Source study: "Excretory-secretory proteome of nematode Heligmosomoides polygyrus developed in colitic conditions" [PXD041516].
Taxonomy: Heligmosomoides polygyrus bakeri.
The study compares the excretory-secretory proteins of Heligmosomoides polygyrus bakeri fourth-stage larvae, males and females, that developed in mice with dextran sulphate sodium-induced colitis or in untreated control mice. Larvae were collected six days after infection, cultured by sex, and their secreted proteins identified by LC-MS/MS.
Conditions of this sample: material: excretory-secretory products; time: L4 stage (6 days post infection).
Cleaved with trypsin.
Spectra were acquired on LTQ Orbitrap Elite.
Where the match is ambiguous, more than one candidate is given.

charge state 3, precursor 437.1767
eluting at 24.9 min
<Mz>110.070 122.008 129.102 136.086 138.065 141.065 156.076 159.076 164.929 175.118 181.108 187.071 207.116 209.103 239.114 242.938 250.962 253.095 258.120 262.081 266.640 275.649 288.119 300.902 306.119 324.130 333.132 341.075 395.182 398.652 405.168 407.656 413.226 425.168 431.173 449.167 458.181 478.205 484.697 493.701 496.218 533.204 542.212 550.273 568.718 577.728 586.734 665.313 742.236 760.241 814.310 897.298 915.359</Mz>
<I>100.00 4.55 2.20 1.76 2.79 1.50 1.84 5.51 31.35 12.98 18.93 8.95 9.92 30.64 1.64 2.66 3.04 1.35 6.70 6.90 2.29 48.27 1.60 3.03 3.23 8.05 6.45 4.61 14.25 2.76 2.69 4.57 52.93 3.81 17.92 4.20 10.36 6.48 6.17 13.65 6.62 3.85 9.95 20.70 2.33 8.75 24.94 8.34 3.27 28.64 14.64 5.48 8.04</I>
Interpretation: HADATC[Methylthio]DHHTR
Match confidence: almost certain
Not ruled out: nothing close
Modified residues: methylthio (MMTS) blocking on C6 | Matched intensity: 79% | Bonds covered: 9 of 10 | Observed mass: 1308.508 Da | Peptide ends: one end was not made by the enzyme
Assigned peaks: [(175.118, "y1"), (413.226, "y3"), (207.116, "y3²⁺"), (275.649, "y4²⁺"), (665.313, "y5"), (814.310, "y6"), (407.656, "y6²⁺"), (915.359, "y7"), (458.181, "y7²⁺"), (493.701, "y8²⁺"), (586.734, "y10²⁺"), (209.103, "b2"), (324.130, "b3"), (496.218, "b5"), (760.241, "b7"), (897.298, "b8"), (266.640, "y4-H2O²⁺"), (398.652, "y6-H2O²⁺"), (484.697, "y8-H2O²⁺"), (542.212, "y9-H2O²⁺"), (577.728, "y10-H2O²⁺"), (306.119, "b3-H2O"), (478.205, "b5-H2O"), (742.236, "b7-H2O"), (181.108, "a2"), (431.173, "precursor-H2O³⁺"), (159.076, "internal-AD-CO"), (187.071, "internal-AD"), (239.114, "internal-HT"), (253.095, "internal-DH"), (288.119, "internal-DAT"), (110.070, "Imm-H")]